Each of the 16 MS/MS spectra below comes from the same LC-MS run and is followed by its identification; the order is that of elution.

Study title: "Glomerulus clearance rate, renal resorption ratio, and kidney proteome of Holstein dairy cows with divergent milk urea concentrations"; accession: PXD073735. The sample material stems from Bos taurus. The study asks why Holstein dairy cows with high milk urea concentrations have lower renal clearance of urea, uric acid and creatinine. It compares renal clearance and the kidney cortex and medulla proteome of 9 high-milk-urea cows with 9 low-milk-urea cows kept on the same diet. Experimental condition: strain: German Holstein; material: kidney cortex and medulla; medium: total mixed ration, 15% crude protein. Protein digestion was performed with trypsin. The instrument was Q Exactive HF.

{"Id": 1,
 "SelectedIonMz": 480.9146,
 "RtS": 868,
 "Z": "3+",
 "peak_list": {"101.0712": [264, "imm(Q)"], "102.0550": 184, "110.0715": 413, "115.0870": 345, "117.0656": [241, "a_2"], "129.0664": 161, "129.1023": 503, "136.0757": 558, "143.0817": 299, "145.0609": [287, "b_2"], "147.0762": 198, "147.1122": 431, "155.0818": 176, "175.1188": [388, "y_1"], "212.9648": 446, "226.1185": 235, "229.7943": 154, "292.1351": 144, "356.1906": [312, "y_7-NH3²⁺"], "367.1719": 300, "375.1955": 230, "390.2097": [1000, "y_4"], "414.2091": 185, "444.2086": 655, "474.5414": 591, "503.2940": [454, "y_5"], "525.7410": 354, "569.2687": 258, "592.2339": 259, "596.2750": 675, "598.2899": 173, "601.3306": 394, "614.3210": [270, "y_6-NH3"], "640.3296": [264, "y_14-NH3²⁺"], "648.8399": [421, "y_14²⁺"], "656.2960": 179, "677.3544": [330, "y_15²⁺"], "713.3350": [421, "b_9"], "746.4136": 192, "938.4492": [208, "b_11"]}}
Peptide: SGGGRPGSGPQLGTGR [probable]

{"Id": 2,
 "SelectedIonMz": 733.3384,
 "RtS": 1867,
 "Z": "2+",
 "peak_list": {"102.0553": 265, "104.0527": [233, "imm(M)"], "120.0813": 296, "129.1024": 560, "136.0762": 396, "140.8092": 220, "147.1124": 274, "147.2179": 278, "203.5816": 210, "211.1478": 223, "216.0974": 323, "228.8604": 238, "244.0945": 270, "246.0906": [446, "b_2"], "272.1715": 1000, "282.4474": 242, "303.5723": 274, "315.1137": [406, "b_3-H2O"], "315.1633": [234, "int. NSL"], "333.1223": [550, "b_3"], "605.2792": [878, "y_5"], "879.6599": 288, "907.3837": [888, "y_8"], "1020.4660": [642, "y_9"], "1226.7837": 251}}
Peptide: MNSLLGC[Propionamide]APHQHS [probable]

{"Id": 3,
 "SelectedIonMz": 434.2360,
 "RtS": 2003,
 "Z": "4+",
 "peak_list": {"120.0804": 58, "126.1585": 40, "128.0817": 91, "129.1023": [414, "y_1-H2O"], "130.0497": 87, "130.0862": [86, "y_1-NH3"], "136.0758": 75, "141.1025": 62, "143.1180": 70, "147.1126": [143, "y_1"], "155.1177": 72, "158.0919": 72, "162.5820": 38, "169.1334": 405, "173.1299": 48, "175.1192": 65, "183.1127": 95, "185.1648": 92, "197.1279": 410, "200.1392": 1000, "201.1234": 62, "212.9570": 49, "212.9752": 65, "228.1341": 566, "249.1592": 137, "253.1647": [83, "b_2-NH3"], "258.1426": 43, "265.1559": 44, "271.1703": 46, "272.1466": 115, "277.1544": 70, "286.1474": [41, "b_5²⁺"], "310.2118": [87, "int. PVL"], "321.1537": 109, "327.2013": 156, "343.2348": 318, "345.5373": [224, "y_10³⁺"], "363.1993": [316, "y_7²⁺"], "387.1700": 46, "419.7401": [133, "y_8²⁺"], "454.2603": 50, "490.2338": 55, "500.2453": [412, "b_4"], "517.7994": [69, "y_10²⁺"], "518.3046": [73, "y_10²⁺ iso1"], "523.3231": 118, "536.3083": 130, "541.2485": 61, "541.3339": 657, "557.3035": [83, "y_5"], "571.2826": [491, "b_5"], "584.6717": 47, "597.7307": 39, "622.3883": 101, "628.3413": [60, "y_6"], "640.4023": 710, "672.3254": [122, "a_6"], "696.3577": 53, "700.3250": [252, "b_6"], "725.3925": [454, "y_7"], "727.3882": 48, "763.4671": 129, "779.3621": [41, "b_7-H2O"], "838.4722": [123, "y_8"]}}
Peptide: LRDDAEPVLPAHVSSK [confident]
Apparently also in the isolation window: NIVPTPVK (2+, m/z 434.27): b_2 228.1341, b_3 327.2013, y_3 343.2348, y_5 541.3339, y_6 640.4023

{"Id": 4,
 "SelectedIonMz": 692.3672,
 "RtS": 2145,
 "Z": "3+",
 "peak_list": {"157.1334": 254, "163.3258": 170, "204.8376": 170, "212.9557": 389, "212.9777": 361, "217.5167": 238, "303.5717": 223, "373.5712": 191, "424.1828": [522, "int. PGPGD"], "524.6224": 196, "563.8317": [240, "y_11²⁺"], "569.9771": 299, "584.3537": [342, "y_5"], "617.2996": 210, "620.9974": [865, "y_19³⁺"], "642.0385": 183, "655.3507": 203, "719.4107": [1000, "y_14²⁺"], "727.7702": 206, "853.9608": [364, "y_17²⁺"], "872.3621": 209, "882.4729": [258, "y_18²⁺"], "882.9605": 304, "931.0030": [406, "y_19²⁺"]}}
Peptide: [Acetyl]-ATPGPGDPVDAKSGKAPLAQR [probable]

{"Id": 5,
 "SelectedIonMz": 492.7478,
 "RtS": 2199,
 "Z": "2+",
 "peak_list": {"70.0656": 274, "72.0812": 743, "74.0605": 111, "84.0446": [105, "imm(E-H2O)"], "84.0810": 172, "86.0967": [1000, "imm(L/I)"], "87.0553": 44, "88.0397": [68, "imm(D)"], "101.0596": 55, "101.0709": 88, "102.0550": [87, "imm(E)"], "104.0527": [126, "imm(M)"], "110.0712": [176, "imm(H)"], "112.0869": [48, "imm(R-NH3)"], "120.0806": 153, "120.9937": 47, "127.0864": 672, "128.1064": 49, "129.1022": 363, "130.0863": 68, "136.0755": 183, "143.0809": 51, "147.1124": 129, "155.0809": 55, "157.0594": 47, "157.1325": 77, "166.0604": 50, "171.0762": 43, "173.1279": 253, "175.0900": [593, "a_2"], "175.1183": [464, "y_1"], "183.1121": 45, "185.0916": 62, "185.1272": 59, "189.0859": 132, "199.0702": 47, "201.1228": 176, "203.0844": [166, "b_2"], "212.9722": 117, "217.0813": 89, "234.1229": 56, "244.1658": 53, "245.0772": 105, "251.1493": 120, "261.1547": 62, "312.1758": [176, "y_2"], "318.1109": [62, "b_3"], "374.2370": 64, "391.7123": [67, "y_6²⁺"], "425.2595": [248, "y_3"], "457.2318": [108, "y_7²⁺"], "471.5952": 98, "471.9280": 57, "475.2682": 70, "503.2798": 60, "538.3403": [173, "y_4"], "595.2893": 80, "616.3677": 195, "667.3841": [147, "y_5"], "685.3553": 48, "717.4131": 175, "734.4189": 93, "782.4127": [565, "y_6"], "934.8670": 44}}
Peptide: AMDELLHR [confident]

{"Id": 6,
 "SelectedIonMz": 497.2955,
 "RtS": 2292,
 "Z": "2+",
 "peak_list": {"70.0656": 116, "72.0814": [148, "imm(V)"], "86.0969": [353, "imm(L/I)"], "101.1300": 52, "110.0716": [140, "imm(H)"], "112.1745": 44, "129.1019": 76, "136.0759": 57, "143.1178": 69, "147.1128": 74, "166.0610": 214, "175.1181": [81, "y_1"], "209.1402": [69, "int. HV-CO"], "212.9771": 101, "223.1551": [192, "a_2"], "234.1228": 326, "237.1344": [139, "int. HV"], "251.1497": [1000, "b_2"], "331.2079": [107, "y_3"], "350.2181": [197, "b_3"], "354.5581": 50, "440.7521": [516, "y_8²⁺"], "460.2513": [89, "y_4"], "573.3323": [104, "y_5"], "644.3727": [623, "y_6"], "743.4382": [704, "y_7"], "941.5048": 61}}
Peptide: LHVALEGVR [confident]

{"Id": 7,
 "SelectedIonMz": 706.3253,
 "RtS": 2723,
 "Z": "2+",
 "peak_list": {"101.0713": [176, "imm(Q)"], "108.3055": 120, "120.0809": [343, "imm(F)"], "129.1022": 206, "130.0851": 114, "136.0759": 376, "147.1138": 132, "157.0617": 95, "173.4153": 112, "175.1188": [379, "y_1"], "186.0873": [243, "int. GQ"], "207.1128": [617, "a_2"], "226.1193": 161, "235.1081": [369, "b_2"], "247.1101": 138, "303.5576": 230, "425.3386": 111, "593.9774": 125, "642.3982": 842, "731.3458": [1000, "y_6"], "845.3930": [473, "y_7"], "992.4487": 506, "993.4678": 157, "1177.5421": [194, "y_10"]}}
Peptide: SFGQFNPGC[Propionamide]VER [probable]

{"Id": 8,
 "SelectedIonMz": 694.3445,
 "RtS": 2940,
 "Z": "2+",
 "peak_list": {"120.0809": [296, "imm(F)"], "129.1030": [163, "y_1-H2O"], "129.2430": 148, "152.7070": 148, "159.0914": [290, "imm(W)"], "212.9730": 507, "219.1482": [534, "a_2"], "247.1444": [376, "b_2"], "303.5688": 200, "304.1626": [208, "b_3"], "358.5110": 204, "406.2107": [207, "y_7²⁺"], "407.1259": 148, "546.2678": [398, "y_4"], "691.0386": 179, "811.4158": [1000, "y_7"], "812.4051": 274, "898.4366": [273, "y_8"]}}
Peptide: FVGWSPPAPQC[Propionamide]K [probable]

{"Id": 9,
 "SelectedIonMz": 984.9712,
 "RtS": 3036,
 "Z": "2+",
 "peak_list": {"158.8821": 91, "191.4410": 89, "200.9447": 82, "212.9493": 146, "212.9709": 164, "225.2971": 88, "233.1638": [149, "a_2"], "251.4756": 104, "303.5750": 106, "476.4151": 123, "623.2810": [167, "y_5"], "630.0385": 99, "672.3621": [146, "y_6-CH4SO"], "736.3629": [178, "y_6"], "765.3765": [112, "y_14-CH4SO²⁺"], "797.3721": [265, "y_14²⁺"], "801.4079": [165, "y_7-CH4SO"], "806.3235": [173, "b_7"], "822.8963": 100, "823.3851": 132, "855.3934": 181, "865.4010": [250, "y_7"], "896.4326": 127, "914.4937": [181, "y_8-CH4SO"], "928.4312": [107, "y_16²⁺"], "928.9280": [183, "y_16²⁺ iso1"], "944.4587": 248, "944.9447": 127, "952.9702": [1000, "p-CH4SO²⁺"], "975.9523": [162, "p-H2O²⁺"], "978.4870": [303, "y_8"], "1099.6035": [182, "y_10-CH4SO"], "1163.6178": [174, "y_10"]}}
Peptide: LFDSNNDGKLELTEM[Oxidation]AR [probable]

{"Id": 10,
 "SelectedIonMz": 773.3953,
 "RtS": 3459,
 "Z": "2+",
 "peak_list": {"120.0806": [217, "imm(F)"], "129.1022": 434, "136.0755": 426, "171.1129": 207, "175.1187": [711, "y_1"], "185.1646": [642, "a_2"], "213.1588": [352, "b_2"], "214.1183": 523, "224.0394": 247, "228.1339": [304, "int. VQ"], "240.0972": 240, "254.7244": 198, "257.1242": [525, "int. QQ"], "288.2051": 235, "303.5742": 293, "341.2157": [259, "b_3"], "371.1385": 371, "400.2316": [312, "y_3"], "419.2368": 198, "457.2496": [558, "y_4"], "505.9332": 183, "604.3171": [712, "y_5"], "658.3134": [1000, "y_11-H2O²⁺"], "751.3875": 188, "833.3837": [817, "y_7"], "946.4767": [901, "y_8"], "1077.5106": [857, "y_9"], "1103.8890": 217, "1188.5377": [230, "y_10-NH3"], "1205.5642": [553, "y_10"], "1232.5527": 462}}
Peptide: LVQQMLNDFGPQR [confident]

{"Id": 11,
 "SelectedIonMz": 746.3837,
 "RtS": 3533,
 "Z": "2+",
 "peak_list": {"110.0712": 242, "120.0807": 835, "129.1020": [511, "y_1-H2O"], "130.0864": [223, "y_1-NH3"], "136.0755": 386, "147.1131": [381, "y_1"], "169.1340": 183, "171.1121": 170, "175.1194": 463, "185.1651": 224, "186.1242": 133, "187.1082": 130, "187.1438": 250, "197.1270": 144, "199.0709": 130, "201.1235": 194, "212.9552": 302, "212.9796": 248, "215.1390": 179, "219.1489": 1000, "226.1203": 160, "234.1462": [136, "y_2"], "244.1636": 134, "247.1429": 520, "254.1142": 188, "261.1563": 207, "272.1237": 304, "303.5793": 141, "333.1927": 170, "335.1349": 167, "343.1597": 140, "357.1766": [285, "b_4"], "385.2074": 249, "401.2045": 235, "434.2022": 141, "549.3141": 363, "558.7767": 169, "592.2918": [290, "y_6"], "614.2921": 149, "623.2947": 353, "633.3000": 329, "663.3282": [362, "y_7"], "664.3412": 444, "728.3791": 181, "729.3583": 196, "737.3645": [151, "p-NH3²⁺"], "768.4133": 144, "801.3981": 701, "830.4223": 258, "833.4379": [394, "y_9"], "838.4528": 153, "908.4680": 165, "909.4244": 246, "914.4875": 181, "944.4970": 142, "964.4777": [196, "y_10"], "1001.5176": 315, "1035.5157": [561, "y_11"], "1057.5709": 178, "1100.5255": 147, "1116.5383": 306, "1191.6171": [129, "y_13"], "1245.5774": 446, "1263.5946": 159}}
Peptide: ADIGVAMGIAGSDVSK as its M+1 isotope [probable]

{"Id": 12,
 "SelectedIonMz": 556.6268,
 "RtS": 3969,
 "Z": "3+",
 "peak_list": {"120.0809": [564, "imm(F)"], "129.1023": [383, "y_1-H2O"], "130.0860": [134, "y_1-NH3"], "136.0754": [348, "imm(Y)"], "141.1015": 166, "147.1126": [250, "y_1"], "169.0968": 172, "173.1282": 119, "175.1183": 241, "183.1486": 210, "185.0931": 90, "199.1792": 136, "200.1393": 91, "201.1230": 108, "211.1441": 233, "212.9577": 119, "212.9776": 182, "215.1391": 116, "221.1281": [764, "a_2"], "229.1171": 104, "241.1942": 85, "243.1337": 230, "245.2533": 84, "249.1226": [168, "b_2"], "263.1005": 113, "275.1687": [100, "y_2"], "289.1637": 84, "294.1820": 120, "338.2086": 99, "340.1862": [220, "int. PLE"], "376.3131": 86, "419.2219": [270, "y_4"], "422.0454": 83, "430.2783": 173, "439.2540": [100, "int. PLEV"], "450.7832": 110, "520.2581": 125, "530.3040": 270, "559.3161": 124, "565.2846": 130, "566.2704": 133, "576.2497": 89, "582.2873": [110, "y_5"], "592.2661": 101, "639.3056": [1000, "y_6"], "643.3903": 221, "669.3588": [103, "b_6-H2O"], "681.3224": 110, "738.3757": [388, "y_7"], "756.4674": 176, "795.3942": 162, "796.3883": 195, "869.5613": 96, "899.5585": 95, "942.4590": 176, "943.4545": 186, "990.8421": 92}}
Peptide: TFPLEVGSVVGYSGQK [probable]

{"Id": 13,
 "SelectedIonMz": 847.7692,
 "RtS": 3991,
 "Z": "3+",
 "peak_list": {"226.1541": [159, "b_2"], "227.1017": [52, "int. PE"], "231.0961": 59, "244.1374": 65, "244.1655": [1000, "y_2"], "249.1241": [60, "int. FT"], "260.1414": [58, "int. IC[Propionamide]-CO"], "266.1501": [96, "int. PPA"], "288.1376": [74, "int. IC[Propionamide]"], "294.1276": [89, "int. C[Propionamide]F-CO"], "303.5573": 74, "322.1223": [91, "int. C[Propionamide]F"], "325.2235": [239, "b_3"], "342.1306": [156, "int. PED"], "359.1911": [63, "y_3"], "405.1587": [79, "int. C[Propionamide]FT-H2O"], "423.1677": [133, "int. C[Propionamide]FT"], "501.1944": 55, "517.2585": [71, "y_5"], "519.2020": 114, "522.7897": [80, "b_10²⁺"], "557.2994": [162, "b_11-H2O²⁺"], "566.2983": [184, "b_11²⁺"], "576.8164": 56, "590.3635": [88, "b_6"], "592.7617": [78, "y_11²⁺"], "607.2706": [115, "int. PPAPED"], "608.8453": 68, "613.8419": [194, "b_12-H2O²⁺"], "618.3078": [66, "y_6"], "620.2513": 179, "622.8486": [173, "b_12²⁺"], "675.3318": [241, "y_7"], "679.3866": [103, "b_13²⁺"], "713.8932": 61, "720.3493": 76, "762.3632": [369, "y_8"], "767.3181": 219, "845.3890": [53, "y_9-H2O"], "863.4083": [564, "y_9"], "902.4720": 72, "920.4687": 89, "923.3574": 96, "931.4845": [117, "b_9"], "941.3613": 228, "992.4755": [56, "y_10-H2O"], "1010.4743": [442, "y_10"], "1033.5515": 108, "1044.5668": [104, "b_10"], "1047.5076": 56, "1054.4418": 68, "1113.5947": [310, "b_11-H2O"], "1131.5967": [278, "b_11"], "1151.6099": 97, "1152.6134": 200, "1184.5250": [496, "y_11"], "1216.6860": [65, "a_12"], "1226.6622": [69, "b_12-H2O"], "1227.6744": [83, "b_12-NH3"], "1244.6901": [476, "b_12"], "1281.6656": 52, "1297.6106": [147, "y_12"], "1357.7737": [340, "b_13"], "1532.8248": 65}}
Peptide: KPVPPAPEDLSIIC[Propionamide]FTSGTTGDPK [confident]

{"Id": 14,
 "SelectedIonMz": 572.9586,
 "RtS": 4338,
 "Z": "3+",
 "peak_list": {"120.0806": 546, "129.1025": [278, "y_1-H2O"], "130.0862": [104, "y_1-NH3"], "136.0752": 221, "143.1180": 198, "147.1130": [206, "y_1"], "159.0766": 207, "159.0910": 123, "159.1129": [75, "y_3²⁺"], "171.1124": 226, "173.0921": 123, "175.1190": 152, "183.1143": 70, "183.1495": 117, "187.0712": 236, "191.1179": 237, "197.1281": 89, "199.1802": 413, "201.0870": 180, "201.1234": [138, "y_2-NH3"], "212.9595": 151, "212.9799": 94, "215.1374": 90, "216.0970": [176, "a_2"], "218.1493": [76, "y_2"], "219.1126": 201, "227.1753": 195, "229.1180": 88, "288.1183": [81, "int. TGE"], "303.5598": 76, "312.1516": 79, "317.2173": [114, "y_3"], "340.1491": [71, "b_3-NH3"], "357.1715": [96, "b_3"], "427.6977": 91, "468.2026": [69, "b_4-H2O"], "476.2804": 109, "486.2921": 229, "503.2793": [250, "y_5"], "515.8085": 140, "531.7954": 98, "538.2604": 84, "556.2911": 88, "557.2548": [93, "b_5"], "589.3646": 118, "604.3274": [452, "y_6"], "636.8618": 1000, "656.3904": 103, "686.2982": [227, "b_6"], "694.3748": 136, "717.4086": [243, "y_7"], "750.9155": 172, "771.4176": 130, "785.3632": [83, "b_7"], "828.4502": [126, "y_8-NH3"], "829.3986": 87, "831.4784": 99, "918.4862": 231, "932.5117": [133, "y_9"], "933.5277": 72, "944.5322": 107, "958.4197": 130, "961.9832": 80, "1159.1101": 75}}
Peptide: QDLEAEVSQLTGEVAK [confident]

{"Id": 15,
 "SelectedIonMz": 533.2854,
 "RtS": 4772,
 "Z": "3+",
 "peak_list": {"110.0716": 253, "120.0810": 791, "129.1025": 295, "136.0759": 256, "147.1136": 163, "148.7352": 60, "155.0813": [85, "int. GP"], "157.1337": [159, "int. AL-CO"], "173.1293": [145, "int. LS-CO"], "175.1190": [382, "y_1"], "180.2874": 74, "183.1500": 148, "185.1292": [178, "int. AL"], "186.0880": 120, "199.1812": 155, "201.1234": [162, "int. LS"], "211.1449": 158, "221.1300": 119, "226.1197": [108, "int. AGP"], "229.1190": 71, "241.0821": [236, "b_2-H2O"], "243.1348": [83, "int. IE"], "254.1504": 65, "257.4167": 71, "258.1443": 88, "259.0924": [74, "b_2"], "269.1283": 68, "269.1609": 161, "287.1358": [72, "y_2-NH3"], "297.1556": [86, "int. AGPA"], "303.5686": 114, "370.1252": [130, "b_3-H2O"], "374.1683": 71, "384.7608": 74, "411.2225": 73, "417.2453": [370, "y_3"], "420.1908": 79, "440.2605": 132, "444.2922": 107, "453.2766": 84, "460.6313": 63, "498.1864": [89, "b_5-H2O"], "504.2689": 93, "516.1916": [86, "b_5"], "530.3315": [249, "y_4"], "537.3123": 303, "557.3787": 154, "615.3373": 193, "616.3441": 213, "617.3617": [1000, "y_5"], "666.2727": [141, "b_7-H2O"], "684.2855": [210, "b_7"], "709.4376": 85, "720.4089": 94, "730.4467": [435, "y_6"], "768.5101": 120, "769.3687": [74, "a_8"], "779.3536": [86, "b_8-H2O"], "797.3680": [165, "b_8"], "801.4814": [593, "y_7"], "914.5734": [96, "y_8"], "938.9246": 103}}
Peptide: EEEAGPALALSLIER [confident]

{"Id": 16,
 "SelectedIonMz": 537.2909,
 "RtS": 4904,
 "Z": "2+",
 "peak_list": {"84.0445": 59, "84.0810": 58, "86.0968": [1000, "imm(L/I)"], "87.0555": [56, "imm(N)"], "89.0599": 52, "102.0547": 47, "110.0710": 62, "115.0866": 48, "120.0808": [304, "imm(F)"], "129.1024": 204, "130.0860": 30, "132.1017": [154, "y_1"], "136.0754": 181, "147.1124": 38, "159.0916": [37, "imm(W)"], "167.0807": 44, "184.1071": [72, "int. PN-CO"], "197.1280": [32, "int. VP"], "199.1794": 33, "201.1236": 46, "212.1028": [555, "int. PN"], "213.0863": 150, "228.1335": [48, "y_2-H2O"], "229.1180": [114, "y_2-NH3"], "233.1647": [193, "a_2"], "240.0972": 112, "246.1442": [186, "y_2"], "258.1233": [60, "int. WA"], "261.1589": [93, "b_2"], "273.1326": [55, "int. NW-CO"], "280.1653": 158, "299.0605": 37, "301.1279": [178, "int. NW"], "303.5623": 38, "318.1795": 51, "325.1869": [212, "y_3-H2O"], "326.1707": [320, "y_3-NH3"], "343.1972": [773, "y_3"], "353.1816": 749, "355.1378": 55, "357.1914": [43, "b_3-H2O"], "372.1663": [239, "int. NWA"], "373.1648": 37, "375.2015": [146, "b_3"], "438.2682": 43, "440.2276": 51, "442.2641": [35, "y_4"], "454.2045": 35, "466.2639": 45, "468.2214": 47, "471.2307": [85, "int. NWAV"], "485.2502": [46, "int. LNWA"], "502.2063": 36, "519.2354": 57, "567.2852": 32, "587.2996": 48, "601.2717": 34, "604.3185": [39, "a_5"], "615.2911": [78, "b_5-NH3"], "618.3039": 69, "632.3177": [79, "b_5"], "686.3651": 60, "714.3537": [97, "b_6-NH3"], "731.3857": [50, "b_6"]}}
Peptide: FLNWAVPNL [confident]